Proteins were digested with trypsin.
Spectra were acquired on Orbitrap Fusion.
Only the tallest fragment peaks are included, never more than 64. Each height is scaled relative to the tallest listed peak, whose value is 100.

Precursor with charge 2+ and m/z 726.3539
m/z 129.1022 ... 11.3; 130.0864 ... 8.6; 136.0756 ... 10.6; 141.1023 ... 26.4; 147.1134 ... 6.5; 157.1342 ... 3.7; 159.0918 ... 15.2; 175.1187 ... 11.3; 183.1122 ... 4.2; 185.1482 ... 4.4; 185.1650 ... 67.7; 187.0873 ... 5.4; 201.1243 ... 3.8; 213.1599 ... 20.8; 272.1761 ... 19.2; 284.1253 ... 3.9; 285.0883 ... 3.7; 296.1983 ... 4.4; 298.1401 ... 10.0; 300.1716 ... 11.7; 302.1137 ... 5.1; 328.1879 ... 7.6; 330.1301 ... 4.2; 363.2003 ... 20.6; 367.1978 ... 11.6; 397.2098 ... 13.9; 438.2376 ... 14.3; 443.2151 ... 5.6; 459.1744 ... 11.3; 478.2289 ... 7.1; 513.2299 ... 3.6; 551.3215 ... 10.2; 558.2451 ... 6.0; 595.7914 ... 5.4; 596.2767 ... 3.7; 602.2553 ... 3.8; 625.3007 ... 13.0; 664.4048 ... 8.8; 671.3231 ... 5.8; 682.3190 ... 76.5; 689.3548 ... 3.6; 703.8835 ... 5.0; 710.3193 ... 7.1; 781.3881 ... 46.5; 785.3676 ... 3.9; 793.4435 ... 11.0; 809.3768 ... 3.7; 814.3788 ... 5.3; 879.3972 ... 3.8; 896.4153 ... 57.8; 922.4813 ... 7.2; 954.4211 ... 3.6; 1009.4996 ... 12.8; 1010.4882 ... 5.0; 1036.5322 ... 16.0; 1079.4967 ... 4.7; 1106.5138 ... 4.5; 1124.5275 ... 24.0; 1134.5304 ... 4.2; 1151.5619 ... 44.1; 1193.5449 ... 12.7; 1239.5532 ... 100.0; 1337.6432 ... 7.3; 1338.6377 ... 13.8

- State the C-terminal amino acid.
  Arginine, written R.

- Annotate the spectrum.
  y1 (175.1187) | a2 (185.1650) | b2 (213.1599) | b3 (328.1879) | int(VDS(fo)) (330.1301) | y3 (363.2003) | b4 (443.2151) | int(DS(fo)LD) (459.1744) | y4 (478.2289) | y5 (625.3007) | b6 (671.3231) | y6 (682.3190) | y7 (781.3881) | y8 (896.4153) | y9 (1009.4996) | y10-H2O (1106.5138) | y10 (1124.5275) | y11 (1239.5532)

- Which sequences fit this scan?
  - LVDS(fo)LDVGFDTSR	90%